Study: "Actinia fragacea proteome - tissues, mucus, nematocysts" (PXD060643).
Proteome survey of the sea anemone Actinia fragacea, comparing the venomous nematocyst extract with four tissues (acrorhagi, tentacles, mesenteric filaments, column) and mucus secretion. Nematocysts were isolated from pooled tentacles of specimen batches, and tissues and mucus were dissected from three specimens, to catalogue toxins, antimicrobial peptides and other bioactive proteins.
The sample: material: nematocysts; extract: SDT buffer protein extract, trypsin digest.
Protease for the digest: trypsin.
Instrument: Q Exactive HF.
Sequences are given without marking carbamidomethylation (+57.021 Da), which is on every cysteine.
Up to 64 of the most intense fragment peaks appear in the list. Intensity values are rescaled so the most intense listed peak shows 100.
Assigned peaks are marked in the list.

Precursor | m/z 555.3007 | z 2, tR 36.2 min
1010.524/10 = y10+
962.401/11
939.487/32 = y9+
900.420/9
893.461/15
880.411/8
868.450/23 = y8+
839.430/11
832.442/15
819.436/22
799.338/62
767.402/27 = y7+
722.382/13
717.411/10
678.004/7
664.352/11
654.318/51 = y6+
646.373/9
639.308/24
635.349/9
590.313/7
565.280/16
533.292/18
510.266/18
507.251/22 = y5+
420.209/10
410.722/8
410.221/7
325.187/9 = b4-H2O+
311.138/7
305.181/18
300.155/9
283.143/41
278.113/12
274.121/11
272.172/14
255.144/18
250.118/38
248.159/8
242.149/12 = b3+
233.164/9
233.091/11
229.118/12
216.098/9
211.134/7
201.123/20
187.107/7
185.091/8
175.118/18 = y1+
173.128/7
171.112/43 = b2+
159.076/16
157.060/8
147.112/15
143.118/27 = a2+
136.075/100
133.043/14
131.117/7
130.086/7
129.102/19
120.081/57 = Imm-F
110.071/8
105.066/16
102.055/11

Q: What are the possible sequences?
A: VAATLFSSSAR
ID confidence: 0.99
Probable co-eluting peptide: NYDAIIDTGK, charge 2, m/z 555.28; its peaks: y1+ 147.112, b2+ 278.113, y3+ 305.181, y4+ 420.209, y5+ 533.292, y6+ 646.373, y7+ 717.411, y8+ 832.442